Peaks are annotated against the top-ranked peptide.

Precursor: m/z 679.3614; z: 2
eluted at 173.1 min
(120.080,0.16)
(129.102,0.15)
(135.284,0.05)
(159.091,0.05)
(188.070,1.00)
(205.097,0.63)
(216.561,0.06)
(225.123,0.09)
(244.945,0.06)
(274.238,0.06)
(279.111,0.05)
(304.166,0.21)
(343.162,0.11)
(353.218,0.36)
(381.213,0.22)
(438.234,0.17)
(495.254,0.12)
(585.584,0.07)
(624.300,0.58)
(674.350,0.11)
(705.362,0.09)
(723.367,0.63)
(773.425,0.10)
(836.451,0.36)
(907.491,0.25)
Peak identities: 205.097 y1, 304.166 y2, 225.123 b2, 381.213 b4, 438.234 b5, 495.254 b6, 624.300 b7, 723.367 b8, 836.451 b9, 907.491 b10, 705.362 b8-H2O, 353.218 a4, 343.162 int VGGE, 120.080 Imm-F, 159.091 Imm-W
Assignment: [-17.0265]-QLGVGGEVLAFVW, confident
Modifications: cyclisation to pyroglutamate on the N-terminus | Share of listed intensity explained: 70% | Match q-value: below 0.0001 | Neutral mass: 1356.708 Da

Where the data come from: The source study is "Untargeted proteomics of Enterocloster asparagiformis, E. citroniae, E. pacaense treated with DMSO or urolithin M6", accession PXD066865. Study of urolithin metabolism by gut Enterocloster species. Cultures of E. asparagiformis, E. citroniae and E. pacaense were treated with urolithin M6 or DMSO vehicle, and untargeted proteomics was used to find proteins induced by the urolithin, leading to a 10-hydroxy urolithin dehydroxylase operon (uxd). Experimental condition: material: cell lysate; treatment: vehicle (DMSO); time: 4 h. The digest was prepared with trypsin. Data acquired on Orbitrap Fusion.